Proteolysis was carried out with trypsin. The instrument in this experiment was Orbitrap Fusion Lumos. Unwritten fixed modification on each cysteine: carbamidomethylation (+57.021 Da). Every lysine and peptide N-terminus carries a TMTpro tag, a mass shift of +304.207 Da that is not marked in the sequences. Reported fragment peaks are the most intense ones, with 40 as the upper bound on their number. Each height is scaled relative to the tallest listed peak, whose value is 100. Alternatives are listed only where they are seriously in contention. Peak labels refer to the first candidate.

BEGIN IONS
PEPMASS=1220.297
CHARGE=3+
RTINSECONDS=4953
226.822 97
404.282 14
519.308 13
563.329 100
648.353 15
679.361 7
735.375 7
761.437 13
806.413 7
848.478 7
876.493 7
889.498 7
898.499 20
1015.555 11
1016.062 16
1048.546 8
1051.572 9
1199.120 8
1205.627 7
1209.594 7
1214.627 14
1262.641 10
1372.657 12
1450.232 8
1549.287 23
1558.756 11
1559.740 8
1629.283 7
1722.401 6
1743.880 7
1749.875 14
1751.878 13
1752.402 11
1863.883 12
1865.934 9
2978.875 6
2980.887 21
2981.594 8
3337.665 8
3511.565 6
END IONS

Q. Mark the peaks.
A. 563.33 [y5]; 735.38 [y7 +GN[Deamidated]]; 806.41 [y8 +A]; 1209.59 [y11 +FQQ]; 1372.66 [y12 +Y]; 1558.76 [y13 +W]; 1863.88 [y16 +PHA]; 1199.12 [y18++ +KT]; 404.28 [b1 +V]; 519.31 [b2 +D]; 648.35 [b3 +E]; 761.44 [b4 +I]; 1048.55 [b7 +ATD]; 1262.64 [b9 +VD]; 898.50 [b11++ +KT]; 1015.56 [b13++ +PH]; 889.50 [b11-H2O++]; 1214.63 [precursor-NH3+++]; 1016.06 [b13++ iso1]

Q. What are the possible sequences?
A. {"VDEIATDVDKTPHAWYFQQAGN[Deamidated]GIFAR": "near certain, 99%"}

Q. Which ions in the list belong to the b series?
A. b1, b2, b3, b4, b7, b9, b11 and b13.

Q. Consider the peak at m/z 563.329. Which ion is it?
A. Assignment for m/z 563.329: y5, i.e. the last 5 residues (GIFAR), charge 1+.

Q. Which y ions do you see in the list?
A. y5, y7, y8, y11, y12, y13, y16 and y18.